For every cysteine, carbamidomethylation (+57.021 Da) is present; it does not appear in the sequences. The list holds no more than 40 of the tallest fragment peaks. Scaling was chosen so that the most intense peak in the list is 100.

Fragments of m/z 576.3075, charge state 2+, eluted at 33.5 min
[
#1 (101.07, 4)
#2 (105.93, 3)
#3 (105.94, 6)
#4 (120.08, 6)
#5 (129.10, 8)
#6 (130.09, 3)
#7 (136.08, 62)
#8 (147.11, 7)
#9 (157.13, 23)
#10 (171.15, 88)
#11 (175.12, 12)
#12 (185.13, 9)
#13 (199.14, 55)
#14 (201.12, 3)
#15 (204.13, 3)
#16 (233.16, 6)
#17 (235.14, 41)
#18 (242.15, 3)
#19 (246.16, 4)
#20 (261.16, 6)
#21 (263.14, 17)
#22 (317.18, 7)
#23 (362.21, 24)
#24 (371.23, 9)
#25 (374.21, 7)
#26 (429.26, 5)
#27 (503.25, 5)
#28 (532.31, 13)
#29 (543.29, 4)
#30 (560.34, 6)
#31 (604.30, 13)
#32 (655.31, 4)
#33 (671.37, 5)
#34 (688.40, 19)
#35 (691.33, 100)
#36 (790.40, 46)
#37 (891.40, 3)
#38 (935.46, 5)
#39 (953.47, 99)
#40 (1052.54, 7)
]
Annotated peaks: {"101.07": "immonium Q", "136.08": "immonium Y", "171.15": "a2", "175.12": "y1", "199.14": "b2", "235.14": "VY-CO internal", "246.16": "y2", "263.14": "VY internal", "362.21": "b3", "374.21": "y3", "503.25": "y4", "604.30": "y5", "691.33": "y6", "790.40": "y7", "935.46": "y8-H2O", "953.47": "y8", "1052.54": "y9"}
Peptide call: VVYVSTEQAR (0.99)
Formula: C50H82N14O17 | Calculated monoisotopic mass: 1150.5982 Da | Bonds covered: 9 of 9 | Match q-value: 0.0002 | Measured neutral mass: 1150.600 Da | Order not fixed by the main ion series: none

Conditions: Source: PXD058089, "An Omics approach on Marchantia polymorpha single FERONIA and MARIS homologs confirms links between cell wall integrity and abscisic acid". Sampled organism(s): Marchantia polymorpha. Digestion enzyme: trypsin. MS2 spectra: HCD, acquired on Q Exactive Plus.